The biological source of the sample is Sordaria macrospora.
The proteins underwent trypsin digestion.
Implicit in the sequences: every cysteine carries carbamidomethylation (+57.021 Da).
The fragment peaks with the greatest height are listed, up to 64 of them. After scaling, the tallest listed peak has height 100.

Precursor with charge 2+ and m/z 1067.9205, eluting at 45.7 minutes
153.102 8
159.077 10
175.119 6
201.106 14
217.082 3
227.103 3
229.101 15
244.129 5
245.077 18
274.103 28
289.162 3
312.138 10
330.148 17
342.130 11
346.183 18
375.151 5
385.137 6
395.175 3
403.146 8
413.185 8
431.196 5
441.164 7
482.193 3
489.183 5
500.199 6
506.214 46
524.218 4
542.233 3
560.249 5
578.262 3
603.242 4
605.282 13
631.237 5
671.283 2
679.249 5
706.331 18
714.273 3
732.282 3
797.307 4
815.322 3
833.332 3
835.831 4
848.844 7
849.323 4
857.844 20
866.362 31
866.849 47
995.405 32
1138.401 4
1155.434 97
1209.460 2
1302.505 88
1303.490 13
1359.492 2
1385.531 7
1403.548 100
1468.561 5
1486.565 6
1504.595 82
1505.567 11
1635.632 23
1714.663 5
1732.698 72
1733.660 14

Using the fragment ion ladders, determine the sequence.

The precursor at m/z 1067.9205 with charge 2+ has a neutral mass of 2133.826 Da.

Reading the y ions from the C-terminus, with water plus a proton (19.018) as the start:
y1 175.119: +156.101 = R
y2 289.162: +114.043 = N
y3 346.183: +57.021 = G
y4 506.214: +160.031 = C(+57.02)
y5 605.282: +99.068 = V
y6 706.331: +101.049 = T
y7 866.362: +160.031 = C(+57.02)
y8 995.405: +129.043 = E
y9 1155.434: +160.029 = C(+57.02)
y10 1302.505: +147.071 = F
y11 1403.548: +101.043 = T
y12 1504.595: +101.047 = T
y13 1635.632: +131.037 = M
y14 1732.698: +97.066 = P
Taking the last y ion from MH+ leaves 402.14 = an open gap

Here is the b series, read from the N-terminus and starting from a proton (1.007):
b2 159.077: +158.070 = a gap that may be A + S, or G + T (this step gives no order)
b3 274.103: +115.026 = D
b4 403.146: +129.043 = E
b5 500.199: +97.053 = P
b6 631.237: +131.038 = M
b7 732.282: +101.045 = T
b8 833.332: +101.050 = T

That gives <158.070>DEPMTTFCECTVCGNR; these steps do not settle the rest.

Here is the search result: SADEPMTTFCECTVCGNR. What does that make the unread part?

158.070: SA, 158.069 by calculation
The peptide's calculated mass is 2133.822 Da.

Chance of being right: 99%
Matched peaks: 159.077: b_2, 175.119: y_1, 201.106: internal PM-CO, 217.082: internal DE-CO, 227.103: internal EP, 229.101: internal PM, 245.077: internal DE, 274.103: b_3, 289.162: y_2, 312.138: internal PMT-H2O, 330.148: internal PMT, 342.130: internal DEP, 346.183: y_3, 375.151: a_4, 385.137: b_4-H2O, 403.146: b_4, 431.196: internal PMTT, 482.193: b_5-H2O, 489.183: y_4-NH3, 500.199: b_5, 506.214: y_4, 578.262: internal PMTTF, 603.242: a_6, 605.282: y_5, 631.237: b_6, 706.331: y_6, 714.273: b_7-H2O, 732.282: b_7, 815.322: b_8-H2O, 833.332: b_8, 857.844: y_14-H2O^2, 866.362: y_7, 866.849: y_14^2, 995.405: y_8, 1138.401: y_9-NH3, 1155.434: y_9, 1302.505: y_10, 1385.531: y_11-H2O, 1403.548: y_11, 1504.595: y_12, 1635.632: y_13, 1732.698: y_14